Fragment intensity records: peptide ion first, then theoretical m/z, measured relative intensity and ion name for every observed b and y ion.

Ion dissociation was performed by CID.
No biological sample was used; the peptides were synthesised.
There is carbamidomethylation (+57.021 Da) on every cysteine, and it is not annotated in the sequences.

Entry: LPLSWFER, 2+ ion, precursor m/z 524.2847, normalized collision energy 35
175.119 -> I=3 [y(1)]
211.144 -> I=11 [b(2)]
304.162 -> I=2 [y(2)]
324.228 -> I=6 [b(3)]
411.260 -> I=8 [b(4)]
419.216 -> I=3 [y(6)^2]
451.230 -> I=9 [y(3)]
467.743 -> I=100 [y(7)^2]
597.340 -> I=2 [b(5)]
637.309 -> I=13 [y(4)]
724.341 -> I=32 [y(5)]
837.425 -> I=26 [y(6)]
873.451 -> I=2 [b(7)]
934.478 -> I=8 [y(7)]

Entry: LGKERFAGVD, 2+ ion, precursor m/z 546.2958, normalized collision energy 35
233.113 -> I=2 [y(2)]
299.208 -> I=2 [b(3)]
397.196 -> I=2 [y(7)^2]
401.732 -> I=11 [b(7)^2]
428.250 -> I=5 [b(4)]
430.243 -> I=8 [b(8)^2]
461.243 -> I=23 [y(8)^2]
479.777 -> I=100 [b(9)^2]
489.754 -> I=25 [y(9)^2]
508.240 -> I=2 [y(5)]
584.352 -> I=4 [b(5)]
664.341 -> I=10 [y(6)]
731.420 -> I=6 [b(6)]
793.384 -> I=18 [y(7)]
802.457 -> I=13 [b(7)]
859.478 -> I=7 [b(8)]
921.479 -> I=2 [y(8)]
958.547 -> I=3 [b(9)]
978.500 -> I=3 [y(9)]

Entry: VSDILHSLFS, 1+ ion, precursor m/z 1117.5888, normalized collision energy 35
528.303 -> I=2 [b(5)]
590.293 -> I=12 [y(5)]
665.362 -> I=24 [b(6)]
703.377 -> I=5 [y(6)]
752.394 -> I=24 [b(7)]
816.461 -> I=5 [y(7)]
865.478 -> I=53 [b(8)]
931.488 -> I=2 [y(8)]
1012.546 -> I=100 [b(9)]

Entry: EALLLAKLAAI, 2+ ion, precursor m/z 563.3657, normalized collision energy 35
201.087 -> I=6 [b(2)]
203.139 -> I=25 [y(2)]
258.181 -> I=1 [y(5)^2]
274.176 -> I=4 [y(3)]
314.171 -> I=17 [b(3)]
387.260 -> I=9 [y(4)]
426.781 -> I=4 [b(8)^2]
427.255 -> I=37 [b(4)]
462.300 -> I=14 [b(9)^2]
463.326 -> I=9 [y(9)^2]
497.818 -> I=87 [b(10)^2]
498.844 -> I=5 [y(10)^2]
515.355 -> I=37 [y(5)]
540.339 -> I=70 [b(5)]
586.392 -> I=100 [y(6)]
611.376 -> I=38 [b(6)]
699.476 -> I=83 [y(7)]
739.471 -> I=10 [b(7)]
812.560 -> I=35 [y(8)]
852.555 -> I=15 [b(8)]
923.592 -> I=85 [b(9)]
925.644 -> I=11 [y(9)]
994.630 -> I=59 [b(10)]
996.682 -> I=3 [y(10)]

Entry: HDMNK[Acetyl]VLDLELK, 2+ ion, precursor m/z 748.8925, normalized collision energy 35
253.093 -> I=21 [b(2)]
260.197 -> I=23 [y(2)]
365.721 -> I=15 [y(6)^2]
384.134 -> I=8 [b(3)]
389.239 -> I=7 [y(3)]
440.721 -> I=3 [b(7)^2]
498.177 -> I=14 [b(4)]
502.324 -> I=58 [y(4)]
554.776 -> I=4 [b(9)^2]
617.350 -> I=28 [y(5)]
619.298 -> I=4 [b(10)^2]
622.850 -> I=1 [y(10)^2]
668.282 -> I=28 [b(5)]
675.840 -> I=1 [b(11)^2]
680.363 -> I=2 [y(11)^2]
730.435 -> I=40 [y(6)]
767.350 -> I=36 [b(6)]
829.503 -> I=30 [y(7)]
880.435 -> I=35 [b(7)]
995.461 -> I=100 [b(8)]
999.608 -> I=18 [y(8)]
1108.546 -> I=25 [b(9)]
1113.651 -> I=31 [y(9)]
1237.588 -> I=76 [b(10)]
1244.692 -> I=73 [y(10)]
1350.672 -> I=29 [b(11)]
1359.719 -> I=45 [y(11)]

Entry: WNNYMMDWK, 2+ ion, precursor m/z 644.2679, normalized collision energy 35
301.130 -> I=33 [b(2)]
333.192 -> I=92 [y(2)]
415.172 -> I=8 [b(3)]
448.219 -> I=25 [y(3)]
494.207 -> I=4 [y(7)^2]
551.228 -> I=4 [y(8)^2]
578.236 -> I=25 [b(4)]
579.260 -> I=38 [y(4)]
709.276 -> I=8 [b(5)]
710.300 -> I=54 [y(5)]
840.317 -> I=12 [b(6)]
873.363 -> I=46 [y(6)]
955.344 -> I=62 [b(7)]
987.406 -> I=100 [y(7)]
1101.449 -> I=21 [y(8)]
1141.423 -> I=12 [b(8)]

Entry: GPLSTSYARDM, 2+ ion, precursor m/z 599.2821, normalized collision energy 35
265.085 -> I=8 [y(2)]
268.166 -> I=22 [b(3)]
328.147 -> I=2 [y(5)^2]
355.198 -> I=14 [b(4)]
371.663 -> I=2 [y(6)^2]
421.186 -> I=27 [y(3)]
422.187 -> I=7 [y(7)^2]
456.245 -> I=11 [b(5)]
465.703 -> I=2 [y(8)^2]
467.243 -> I=8 [b(9)^2]
492.223 -> I=45 [y(4)]
522.245 -> I=5 [y(9)^2]
524.757 -> I=53 [b(10)^2]
543.277 -> I=14 [b(6)]
570.771 -> I=14 [y(10)^2]
655.287 -> I=61 [y(5)]
706.341 -> I=6 [b(7)]
742.319 -> I=95 [y(6)]
777.378 -> I=5 [b(8)]
843.367 -> I=70 [y(7)]
930.399 -> I=100 [y(8)]
933.479 -> I=26 [b(9)]
1043.483 -> I=18 [y(9)]
1048.506 -> I=7 [b(10)]

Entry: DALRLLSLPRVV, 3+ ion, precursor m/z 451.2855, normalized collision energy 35
187.071 -> I=4 [b(2)]
235.658 -> I=12 [y(4)^2]
285.174 -> I=2 [b(5)^2]
292.200 -> I=5 [y(5)^2]
335.716 -> I=29 [y(6)^2]
341.716 -> I=32 [b(6)^2]
373.256 -> I=37 [y(3)]
385.232 -> I=18 [b(7)^2]
392.258 -> I=36 [y(7)^2]
441.774 -> I=87 [b(8)^2]
456.257 -> I=1 [b(4)]
470.309 -> I=100 [y(4)]
526.851 -> I=8 [y(9)^2]
568.351 -> I=1 [b(10)^2]
569.341 -> I=6 [b(5)]
583.393 -> I=40 [y(5)]
617.885 -> I=9 [b(11)^2]
618.911 -> I=4 [y(11)^2]
670.425 -> I=31 [y(6)]
682.425 -> I=6 [b(6)]
769.457 -> I=13 [b(7)]
783.509 -> I=11 [y(7)]
882.541 -> I=4 [b(8)]

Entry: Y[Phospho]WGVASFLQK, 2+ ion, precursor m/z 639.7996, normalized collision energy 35
275.171 -> I=3 [y(2)]
388.255 -> I=5 [y(3)]
430.116 -> I=62 [b(2)]
487.138 -> I=25 [b(3)]
518.285 -> I=3 [y(9)^2]
535.324 -> I=11 [y(4)]
586.206 -> I=42 [b(4)]
622.356 -> I=35 [y(5)]
657.243 -> I=17 [b(5)]
693.393 -> I=100 [y(6)]
744.275 -> I=4 [b(6)]
792.461 -> I=10 [y(7)]
849.483 -> I=96 [y(8)]
891.344 -> I=4 [b(7)]
1004.428 -> I=7 [b(8)]
1132.486 -> I=10 [b(9)]

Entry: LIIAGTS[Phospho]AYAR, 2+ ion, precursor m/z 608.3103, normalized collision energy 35
175.119 -> I=3 [y(1)]
227.175 -> I=30 [b(2)]
246.156 -> I=10 [y(2)]
340.259 -> I=25 [b(3)]
374.655 -> I=3 [y(6)^2]
403.166 -> I=3 [y(7)^2]
409.219 -> I=13 [y(3)]
411.297 -> I=20 [b(4)]
438.684 -> I=9 [y(8)^2]
468.318 -> I=6 [b(5)]
480.257 -> I=9 [y(4)]
495.226 -> I=100 [y(9)^2]
551.768 -> I=19 [y(10)^2]
569.366 -> I=15 [b(6)]
647.255 -> I=22 [y(5)]
736.364 -> I=1 [b(7)]
748.303 -> I=8 [y(6)]
805.324 -> I=58 [y(7)]
807.401 -> I=3 [b(8)]
876.361 -> I=54 [y(8)]
970.465 -> I=5 [b(9)]
989.445 -> I=38 [y(9)]
1041.502 -> I=6 [b(10)]

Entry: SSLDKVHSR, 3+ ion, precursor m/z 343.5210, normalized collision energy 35
131.579 -> I=2 [y(2)^2]
175.119 -> I=19 [y(1)]
200.109 -> I=2 [y(3)^2]
262.151 -> I=6 [y(2)]
266.142 -> I=2 [b(5)^2]
313.690 -> I=13 [y(5)^2]
315.676 -> I=100 [b(6)^2]
371.204 -> I=26 [y(6)^2]
384.206 -> I=4 [b(7)^2]
399.210 -> I=80 [y(3)]
427.722 -> I=63 [b(8)^2]
471.262 -> I=20 [y(8)^2]
498.278 -> I=4 [y(4)]

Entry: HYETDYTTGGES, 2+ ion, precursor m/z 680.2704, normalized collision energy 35
235.092 -> I=1 [y(2)]
301.130 -> I=1 [b(2)]
349.135 -> I=4 [y(4)]
405.159 -> I=2 [b(6)^2]
430.172 -> I=10 [b(3)]
450.183 -> I=25 [y(5)]
455.682 -> I=2 [b(7)^2]
531.220 -> I=8 [b(4)]
534.717 -> I=4 [b(9)^2]
551.231 -> I=17 [y(6)]
563.228 -> I=19 [b(10)^2]
627.749 -> I=4 [b(11)^2]
646.247 -> I=16 [b(5)]
714.294 -> I=6 [y(7)]
809.310 -> I=100 [b(6)]
829.321 -> I=25 [y(8)]
910.358 -> I=26 [b(7)]
930.369 -> I=18 [y(9)]
1011.405 -> I=24 [b(8)]
1059.411 -> I=6 [y(10)]
1068.427 -> I=12 [b(9)]
1125.448 -> I=8 [b(10)]
1222.475 -> I=7 [y(11)]
1254.491 -> I=1 [b(11)]